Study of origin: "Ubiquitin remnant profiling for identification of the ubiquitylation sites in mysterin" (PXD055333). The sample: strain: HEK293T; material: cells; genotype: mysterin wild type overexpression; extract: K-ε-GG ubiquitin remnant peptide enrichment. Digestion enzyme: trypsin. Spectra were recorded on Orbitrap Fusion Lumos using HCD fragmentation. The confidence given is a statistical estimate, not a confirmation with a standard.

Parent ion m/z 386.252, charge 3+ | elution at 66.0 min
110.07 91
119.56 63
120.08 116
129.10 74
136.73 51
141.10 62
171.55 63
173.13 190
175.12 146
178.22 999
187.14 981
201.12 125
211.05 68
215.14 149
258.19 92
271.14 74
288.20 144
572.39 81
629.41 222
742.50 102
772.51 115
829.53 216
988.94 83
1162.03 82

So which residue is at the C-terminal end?
Arginine, written R.

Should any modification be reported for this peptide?
Yes. To be listed: a diglycine remnant of ubiquitin on K6.

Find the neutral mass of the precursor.
The expression (m/z − 1.00728) × 3 evaluates to 1155.734 Da.

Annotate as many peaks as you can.
175.12 is y1 +R | 288.20 is y2 +L | 629.41 is y4 +K[GG]V | 742.50 is y5 +L | 829.53 is y6 +S | 215.14 is b2 +TL | 187.14 is a2 | 173.13 is int LS-CO | 201.12 is int LS

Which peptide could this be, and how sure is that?
TLLSLK[GG]VLR (99%)